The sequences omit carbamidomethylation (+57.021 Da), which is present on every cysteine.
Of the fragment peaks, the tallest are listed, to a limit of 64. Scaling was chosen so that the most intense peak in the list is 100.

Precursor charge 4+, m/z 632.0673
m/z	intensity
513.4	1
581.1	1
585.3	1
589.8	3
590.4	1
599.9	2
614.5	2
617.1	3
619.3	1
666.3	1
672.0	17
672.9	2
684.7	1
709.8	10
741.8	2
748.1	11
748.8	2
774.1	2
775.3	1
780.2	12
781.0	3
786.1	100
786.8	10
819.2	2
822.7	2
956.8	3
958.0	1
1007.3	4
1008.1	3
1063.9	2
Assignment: AVNDLTDANMLAHLLQYDSVHGK
How sure: high
Competing matches: none
Elemental formula: C109H173N31O36S | Precursor error: +0.8 ppm | Intensity explained: 77% | Bonds covered: 5 of 22 | Species: Bacillus subtilis | Precursor neutral mass: 2524.240 Da | Peptide ends: one end was not made by the enzyme | Stretches of unproven order: A1-V2, D7-K23
Matched peaks: y17(2+) at 956.8; y18(2+) at 1007.3; y18(3+) at 672.0; y19(3+) at 709.8; y20(3+) at 748.1; y21(3+) at 786.1; b6 at 614.5; y21-NH3(3+) or y21-H2O(3+) at 780.2

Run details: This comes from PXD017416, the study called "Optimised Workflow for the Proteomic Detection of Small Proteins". Sample: Bacillus subtilis subsp. subtilis str. 168. The sample: strain: 168 trp+; material: cells (intracellular proteins); extract: Lys-C digest; method: LTQ Orbitrap Elite, CID. Fragmentation: CID. MS2 resolution: low (0.5 m/z tolerance).